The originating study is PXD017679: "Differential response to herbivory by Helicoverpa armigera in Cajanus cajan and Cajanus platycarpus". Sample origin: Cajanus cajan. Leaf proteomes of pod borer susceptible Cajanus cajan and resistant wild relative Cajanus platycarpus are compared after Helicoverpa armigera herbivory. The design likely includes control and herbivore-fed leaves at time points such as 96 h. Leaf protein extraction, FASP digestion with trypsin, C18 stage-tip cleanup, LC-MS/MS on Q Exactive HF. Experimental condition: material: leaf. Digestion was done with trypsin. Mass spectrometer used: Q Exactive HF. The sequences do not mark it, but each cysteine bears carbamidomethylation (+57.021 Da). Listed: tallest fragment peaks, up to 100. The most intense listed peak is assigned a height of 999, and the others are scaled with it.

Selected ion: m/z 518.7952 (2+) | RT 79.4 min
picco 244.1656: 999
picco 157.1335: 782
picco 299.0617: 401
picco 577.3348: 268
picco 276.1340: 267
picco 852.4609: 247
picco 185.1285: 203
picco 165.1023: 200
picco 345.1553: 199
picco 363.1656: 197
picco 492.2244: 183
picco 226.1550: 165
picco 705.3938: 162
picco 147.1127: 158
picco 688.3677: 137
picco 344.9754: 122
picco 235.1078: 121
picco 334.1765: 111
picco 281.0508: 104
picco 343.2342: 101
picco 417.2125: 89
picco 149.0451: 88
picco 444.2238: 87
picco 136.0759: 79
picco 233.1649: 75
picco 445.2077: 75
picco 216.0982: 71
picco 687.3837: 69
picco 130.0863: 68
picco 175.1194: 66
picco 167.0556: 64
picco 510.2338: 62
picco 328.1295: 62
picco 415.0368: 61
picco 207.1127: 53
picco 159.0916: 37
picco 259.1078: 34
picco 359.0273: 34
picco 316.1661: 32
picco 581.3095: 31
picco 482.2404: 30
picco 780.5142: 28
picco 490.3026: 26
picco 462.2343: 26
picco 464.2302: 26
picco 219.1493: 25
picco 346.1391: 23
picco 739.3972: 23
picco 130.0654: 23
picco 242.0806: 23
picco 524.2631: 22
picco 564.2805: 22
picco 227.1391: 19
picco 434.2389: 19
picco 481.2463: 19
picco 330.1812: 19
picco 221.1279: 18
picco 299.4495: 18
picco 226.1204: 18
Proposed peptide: ALFQSFVPK [almost certain, 99%]
Modifications: none
Elemental formula: C51H77N11O12
Calculated mass: 1035.5753 Da
Explained intensity: 67%
Bond coverage: 7 of 8
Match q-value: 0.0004
Protein's organism: Cajanus cajan
Measured neutral mass: 1035.576 Da
Fragment assignments: y1-17 130.0863, y1 147.1127, a2 157.1335, b2 185.1285, SF-28 internal 207.1127, QS internal 216.0982, y2-18 226.1550, y2-17 227.1391, SF internal 235.1078, y2 244.1656, FQ internal 276.1340, SFV-18 internal 316.1661, SFV internal 334.1765, y3 343.2342, FQS-18 internal 345.1553, FQS internal 363.1656, QSFV internal 462.2343, y4 490.3026, FQSF internal 510.2338, y5 577.3348, y6-18 687.3837, y6-17 688.3677, y6 705.3938, y7 852.4609